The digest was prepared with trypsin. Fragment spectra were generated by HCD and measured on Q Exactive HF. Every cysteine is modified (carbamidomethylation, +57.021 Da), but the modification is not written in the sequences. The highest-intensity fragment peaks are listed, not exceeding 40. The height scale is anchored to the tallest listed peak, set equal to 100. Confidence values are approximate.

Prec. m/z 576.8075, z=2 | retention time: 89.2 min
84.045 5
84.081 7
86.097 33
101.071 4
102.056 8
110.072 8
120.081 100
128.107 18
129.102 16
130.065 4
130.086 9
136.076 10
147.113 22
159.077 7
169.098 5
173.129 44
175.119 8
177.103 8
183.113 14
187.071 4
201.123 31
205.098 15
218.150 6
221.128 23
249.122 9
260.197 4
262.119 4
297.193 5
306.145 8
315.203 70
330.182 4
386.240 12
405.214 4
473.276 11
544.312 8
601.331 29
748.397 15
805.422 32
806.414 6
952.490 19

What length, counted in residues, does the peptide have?
It has 12 residues.

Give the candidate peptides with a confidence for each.
VTFGFGASAPAK, 0.99

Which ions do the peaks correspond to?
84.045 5 ?
84.081 7 K-17 immonium
86.097 33 ?
101.071 4 ?
102.056 8 ?
110.072 8 ?
120.081 100 F immonium
128.107 18 ?
129.102 16 y1-18
130.065 4 ?
130.086 9 y1-17
136.076 10 ?
147.113 22 y1
159.077 7 int. AS
169.098 5 int. AP
173.129 44 a2
175.119 8 ?
177.103 8 int. FG-28
183.113 14 b2-18
187.071 4 ?
201.123 31 b2
205.098 15 int. FG
218.150 6 y2
221.128 23 int. TF-28
249.122 9 int. TF
260.197 4 ?
262.119 4 int. GFG
297.193 5 y3-18
306.145 8 int. TFG
315.203 70 y3
330.182 4 b3-18
386.240 12 y4
405.214 4 b4
473.276 11 y5
544.312 8 y6
601.331 29 y7
748.397 15 y8
805.422 32 y9
806.414 6 ?
952.490 19 y10

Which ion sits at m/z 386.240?
mz=386.240; ion=y4; description=the last 4 residues (APAK), charge 1+